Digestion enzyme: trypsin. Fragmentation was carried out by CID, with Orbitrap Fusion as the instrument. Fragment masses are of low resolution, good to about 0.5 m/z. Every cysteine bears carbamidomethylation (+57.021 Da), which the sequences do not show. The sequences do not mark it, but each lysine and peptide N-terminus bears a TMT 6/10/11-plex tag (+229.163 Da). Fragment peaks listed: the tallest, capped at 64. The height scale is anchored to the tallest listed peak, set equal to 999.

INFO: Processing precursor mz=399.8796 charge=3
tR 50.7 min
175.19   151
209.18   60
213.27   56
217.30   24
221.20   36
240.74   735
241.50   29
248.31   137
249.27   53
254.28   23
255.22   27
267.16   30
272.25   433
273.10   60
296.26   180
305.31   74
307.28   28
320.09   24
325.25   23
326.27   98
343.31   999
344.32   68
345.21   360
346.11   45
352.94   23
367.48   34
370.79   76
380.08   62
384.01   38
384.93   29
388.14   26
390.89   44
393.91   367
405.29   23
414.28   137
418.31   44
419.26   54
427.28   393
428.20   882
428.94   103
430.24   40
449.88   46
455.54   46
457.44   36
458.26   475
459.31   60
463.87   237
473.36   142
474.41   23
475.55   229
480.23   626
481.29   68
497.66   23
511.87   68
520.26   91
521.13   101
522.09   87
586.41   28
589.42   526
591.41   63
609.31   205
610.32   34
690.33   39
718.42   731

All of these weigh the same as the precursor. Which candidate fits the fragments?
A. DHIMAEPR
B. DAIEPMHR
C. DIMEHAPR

C fits best.

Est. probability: 0.99
Peak identities: y1 at 175.19, y2 at 272.25, y3 at 343.31, y4 at 480.23, y4 2+ at 240.74, y5 at 609.31, y5 2+ at 305.31, y6 2+ at 370.79, y7 2+ at 427.28, b1 at 345.21, b2 at 458.26, b3 at 589.42, b4 at 718.42, b5 2+ at 428.20, b6 2+ at 463.87, y2-NH3 at 255.22, y3-H2O at 325.25, y3-NH3 at 326.27, y5-H2O 2+ at 296.26, precursor-H2O 3+ at 393.91, b2 M+1 at 459.31, y4 M+1 at 481.29, y5 M+1 at 610.32